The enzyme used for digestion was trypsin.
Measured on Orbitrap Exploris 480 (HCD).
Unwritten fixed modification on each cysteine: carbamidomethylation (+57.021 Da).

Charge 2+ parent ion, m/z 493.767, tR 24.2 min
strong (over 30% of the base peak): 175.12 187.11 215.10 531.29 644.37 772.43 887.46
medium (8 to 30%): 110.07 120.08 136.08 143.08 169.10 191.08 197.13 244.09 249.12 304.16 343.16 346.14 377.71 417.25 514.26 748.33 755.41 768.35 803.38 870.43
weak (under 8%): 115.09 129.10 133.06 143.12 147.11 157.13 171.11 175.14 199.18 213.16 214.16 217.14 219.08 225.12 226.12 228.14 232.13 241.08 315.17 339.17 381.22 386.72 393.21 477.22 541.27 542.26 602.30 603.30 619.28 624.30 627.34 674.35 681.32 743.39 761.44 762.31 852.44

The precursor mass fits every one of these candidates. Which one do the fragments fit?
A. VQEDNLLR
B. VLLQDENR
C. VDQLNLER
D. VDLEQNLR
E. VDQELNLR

Answer C: VDQLNLER.

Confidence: secure, 99%
Peak annotations: 175.12: y1 | 187.11: a2 | 215.10: b2 | 228.14: int. LN | 244.09: int. DQ | 304.16: y2 | 315.17: a3 | 343.16: b3 | 377.71: y6-H2O(2+) | 386.72: y6(2+) | 417.25: y3 | 514.26: y4-NH3 | 531.29: y4 | 627.34: y5-NH3 | 644.37: y5 | 755.41: y6-NH3 | 772.43: y6 | 870.43: y7-NH3 | 887.46: y7